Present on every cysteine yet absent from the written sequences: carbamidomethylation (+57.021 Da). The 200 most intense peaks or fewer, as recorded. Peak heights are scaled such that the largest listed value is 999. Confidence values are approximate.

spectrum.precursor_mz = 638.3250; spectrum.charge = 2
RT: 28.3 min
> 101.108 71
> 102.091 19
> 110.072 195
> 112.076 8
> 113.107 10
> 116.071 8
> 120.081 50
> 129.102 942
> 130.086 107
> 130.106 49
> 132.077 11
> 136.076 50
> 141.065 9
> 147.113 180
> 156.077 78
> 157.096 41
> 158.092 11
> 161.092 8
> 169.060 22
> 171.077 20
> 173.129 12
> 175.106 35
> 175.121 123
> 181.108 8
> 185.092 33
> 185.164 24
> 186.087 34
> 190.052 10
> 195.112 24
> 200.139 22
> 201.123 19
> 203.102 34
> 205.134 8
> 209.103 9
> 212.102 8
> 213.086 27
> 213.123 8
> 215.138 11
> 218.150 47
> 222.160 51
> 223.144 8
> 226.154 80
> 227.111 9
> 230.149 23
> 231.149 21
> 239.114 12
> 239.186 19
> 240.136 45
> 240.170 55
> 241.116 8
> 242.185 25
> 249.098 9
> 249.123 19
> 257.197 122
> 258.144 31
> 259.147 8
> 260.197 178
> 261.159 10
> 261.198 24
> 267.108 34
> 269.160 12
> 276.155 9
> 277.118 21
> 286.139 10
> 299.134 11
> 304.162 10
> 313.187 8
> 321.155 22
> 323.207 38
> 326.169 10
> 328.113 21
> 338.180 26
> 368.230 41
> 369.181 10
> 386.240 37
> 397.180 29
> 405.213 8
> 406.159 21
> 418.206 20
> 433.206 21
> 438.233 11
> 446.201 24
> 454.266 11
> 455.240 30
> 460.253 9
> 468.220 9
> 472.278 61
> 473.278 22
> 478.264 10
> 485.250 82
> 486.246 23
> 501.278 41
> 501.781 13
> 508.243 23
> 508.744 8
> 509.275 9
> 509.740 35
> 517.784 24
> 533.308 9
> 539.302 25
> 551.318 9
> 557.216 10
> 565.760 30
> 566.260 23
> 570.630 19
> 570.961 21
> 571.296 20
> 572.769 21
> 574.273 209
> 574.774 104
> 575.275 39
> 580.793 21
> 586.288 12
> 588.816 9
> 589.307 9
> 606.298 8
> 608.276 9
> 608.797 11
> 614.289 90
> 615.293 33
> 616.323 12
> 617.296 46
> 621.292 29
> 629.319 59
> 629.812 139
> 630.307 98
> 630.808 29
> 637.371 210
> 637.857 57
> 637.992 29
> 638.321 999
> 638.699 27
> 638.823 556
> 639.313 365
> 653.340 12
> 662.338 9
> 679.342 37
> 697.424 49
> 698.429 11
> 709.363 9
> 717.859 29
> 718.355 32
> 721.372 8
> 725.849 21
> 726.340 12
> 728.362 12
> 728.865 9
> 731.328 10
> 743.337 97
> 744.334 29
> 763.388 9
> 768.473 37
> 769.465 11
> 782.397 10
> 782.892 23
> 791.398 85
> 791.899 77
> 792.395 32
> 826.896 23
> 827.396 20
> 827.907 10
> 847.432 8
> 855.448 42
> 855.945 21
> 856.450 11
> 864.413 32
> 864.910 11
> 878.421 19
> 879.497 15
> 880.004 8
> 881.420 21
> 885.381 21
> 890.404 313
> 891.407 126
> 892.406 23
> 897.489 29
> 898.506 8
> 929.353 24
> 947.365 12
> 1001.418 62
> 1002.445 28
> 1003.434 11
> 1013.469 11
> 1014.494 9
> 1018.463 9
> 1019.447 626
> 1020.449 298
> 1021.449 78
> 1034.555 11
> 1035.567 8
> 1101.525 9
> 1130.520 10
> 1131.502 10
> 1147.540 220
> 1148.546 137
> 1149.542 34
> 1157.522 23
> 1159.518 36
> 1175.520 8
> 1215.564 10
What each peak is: 101.108 a1, 120.081 Imm-F, 136.076 Imm-Y, 158.092 y1-NH3, 175.121 y1, 230.149 int(KE-CO), 239.186 b2-H2O, 240.136 int(KE-H2O), 240.170 b2-NH3, 249.123 int(EF-CO), 257.197 b2, 258.144 int(KE), 259.147 int(KE) 13C, 277.118 int(EF), 299.134 y4-NH3++, 321.155 y2-NH3, 338.180 y2, 368.230 b3-H2O, 386.240 b3, 405.213 int(KEF), 406.159 int(EFE), 468.220 y3-NH3, 485.250 y3, 533.308 b4, 565.760 y8-NH3++, 566.260 y8-NH3++ 13C, 574.273 y8++, 574.774 y8++ 13C, 575.275 y8++ 13C2, 614.289 y4, 615.293 y4 13C, 629.319 precursor-H2O++, 629.812 precursor-NH3++, 630.307 precursor-NH3++ 13C, 630.808 precursor-NH3++ 13C2, 638.321 precursor++, 638.823 precursor++ 13C, 743.337 y5, 744.334 y5 13C, 791.398 b6, 792.395 b6 13C, 890.404 y6, 891.407 y6 13C, 892.406 y6 13C2, 1019.447 y7, 1020.449 y7 13C, 1021.449 y7 13C2, 1101.525 b8, 1130.520 y8-NH3, 1147.540 y8, 1148.546 y8 13C, 1149.542 y8 13C2
ID: KKEFEEFYR
Assignment confidence: 0.99
Also possible: none in contention
Modified residues: none
Molecular formula: C60H86N14O17
Share of listed intensity explained: 52%
Cleavages seen: 8 of 8
From protein: NADH dehydrogenase [ubiquinone] 1 beta subcomplex subunit 9 (100113746, A0A7M6UVS2)
Residues: 123-131
Organism: Nasonia vitripennis
Apparently also in the isolation window: TTKFEEAAHEAPKPDIK (3+, m/z 638.00): 147.113 y1, 203.102 b2, 260.197 y2, 472.278 y4, 478.264 b4, 697.424 y6, 878.421 b8, 1034.555 y9, 1215.564 b11

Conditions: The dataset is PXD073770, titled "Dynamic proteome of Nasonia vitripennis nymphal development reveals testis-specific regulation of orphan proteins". The sample derives from Nasonia vitripennis. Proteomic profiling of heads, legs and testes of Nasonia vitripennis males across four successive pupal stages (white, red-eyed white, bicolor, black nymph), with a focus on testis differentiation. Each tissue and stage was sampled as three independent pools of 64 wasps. Protease for the digest: trypsin. The instrument was Q Exactive HF.